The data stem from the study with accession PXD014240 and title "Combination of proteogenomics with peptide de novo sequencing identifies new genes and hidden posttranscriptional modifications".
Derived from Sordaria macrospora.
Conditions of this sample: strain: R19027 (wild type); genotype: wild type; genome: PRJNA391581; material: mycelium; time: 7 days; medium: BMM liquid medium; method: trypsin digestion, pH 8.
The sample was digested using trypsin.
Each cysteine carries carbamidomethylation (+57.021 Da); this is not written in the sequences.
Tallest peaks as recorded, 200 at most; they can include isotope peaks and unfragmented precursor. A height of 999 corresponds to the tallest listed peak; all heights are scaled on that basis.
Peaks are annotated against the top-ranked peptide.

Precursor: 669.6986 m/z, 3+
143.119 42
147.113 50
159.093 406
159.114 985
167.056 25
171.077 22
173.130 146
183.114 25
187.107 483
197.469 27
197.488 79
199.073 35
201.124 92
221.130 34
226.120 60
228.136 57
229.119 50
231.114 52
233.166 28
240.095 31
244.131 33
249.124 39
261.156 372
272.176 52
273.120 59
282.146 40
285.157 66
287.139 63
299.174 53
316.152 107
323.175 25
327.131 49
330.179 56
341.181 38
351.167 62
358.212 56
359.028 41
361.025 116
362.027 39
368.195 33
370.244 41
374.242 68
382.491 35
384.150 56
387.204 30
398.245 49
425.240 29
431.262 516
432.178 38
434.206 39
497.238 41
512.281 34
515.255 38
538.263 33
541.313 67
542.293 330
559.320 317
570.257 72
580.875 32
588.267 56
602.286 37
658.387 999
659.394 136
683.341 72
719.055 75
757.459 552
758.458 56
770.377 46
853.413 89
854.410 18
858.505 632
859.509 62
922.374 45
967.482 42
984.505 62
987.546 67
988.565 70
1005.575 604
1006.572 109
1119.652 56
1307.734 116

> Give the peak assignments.
y1 at 147.11, a2 at 159.11, internal LS-28 at 173.13, internal LS-18 at 183.11, b2 at 187.11, internal LS at 201.12, internal FT-28 at 221.13, internal VQ at 228.14, internal VE at 229.12, internal FT-18 at 231.11, y2-17 at 244.13, internal FT at 249.12, y2 at 261.16, internal SQG at 273.12, internal VQG at 285.16, internal QGL at 299.17, b3 at 316.15, y3 at 374.24, y4 at 431.26, y5-17 at 542.29, y5 at 559.32, b6-18 at 570.26, b6 at 588.27, y6 at 658.39, y6+i at 659.39, b7-18 at 683.34, y7 at 757.46, y7+i at 758.46, b8-18 at 770.38, y8 at 858.51, y8+i at 859.51, b10-18 at 984.51, y9 at 1005.58, y9+i at 1006.57

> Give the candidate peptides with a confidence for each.
1. SVESQGLSTLFTVVQGLNK	very high

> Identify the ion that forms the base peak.
The peak at m/z 658.387 belongs to y6, i.e. the last 6 residues (VQGLNK), charge 1+.

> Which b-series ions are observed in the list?
b2, b3 and b6.

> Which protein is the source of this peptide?
Bms1-type G domain-containing protein (SMACR_06223, A0A8S8ZRF2), residues 177 to 195.